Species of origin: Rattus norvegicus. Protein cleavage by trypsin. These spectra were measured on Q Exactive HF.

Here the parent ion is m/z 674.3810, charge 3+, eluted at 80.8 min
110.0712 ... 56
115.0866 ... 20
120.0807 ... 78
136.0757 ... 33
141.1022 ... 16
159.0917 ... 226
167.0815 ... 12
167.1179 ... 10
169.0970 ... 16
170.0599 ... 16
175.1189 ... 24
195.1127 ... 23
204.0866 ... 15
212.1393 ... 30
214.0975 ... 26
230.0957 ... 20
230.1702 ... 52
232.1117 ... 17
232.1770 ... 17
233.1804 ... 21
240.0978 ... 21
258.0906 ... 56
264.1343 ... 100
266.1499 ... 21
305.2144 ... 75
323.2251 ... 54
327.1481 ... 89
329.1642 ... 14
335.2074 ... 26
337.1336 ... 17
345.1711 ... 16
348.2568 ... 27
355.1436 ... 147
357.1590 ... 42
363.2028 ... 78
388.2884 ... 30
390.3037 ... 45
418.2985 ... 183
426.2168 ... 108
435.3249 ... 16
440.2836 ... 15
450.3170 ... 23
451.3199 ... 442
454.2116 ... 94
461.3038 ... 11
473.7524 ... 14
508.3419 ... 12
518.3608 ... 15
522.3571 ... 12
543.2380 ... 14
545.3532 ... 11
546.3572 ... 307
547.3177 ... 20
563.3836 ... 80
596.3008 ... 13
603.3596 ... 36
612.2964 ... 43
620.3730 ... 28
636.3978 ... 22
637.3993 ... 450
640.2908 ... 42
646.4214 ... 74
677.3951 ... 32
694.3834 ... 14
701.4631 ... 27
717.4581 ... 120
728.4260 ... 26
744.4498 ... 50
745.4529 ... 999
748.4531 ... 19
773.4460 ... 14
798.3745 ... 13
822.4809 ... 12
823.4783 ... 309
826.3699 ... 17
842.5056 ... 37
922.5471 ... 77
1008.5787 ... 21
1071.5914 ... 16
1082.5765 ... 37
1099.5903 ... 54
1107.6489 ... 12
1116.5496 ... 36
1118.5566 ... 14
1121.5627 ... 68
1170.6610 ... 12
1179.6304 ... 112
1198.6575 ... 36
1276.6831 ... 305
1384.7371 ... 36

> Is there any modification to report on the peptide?
Yes, it bears a TMTpro tag on the N-terminus, carbamidomethylation on C7 and a TMTpro tag on K11.

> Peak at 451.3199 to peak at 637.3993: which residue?
The step is 186.0794; tryptophan (W) has residue mass 186.0793 and matches it.

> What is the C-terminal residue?
Lysine, K.

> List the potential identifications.
[TMTpro]-LQQAPPC[Carbamidomethyl]VWWK[TMTpro] - 99%

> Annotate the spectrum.
y1+ = 451.3199 | y2+ = 637.3993 | y3+ = 823.4783 | y4+ = 922.5471 | y5+ = 1082.5765 | y6+ = 1179.6304 | y7+ = 1276.6831 | b1+ = 418.2985 | b2+ = 546.3572 | b4+ = 745.4529 | b5+ = 842.5056 | b7+ = 1099.5903 | b8+ = 1198.6575 | b9+ = 1384.7371 | y2-NH3+ = 620.3730 | b4-NH3+ = 728.4260 | a1+ = 390.3037 | a2+ = 518.3608 | a3+ = 646.4214 | a4+ = 717.4581 | a7+ = 1071.5914 | a8+ = 1170.6610 | internal AP-CO = 141.1022 | internal PP-CO = 167.1179 | internal AP = 169.0970 | internal PP = 195.1127 | internal PC[Carbamidomethyl]-CO = 230.0957 | internal PC[Carbamidomethyl] = 258.0906 | internal APP = 266.1499 | internal PPC[Carbamidomethyl] = 355.1436 | internal PC[Carbamidomethyl]V = 357.1590 | internal PPC[Carbamidomethyl]V = 454.2116 | internal PC[Carbamidomethyl]VW = 543.2380 | internal PPC[Carbamidomethyl]VW = 640.2908 | internal PPC[Carbamidomethyl]VWW = 826.3699 | immonium W = 159.0917 | intact tag = 305.2144

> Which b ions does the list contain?
b1, b2, b4, b5, b7, b8 and b9.

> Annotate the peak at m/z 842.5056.
The ion b5+ accounts for m/z 842.5056: the first 5 residues (LQQAP), charge 1+.

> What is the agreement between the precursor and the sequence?
The error is -0.1 ppm relative to the theoretical m/z of 674.3811.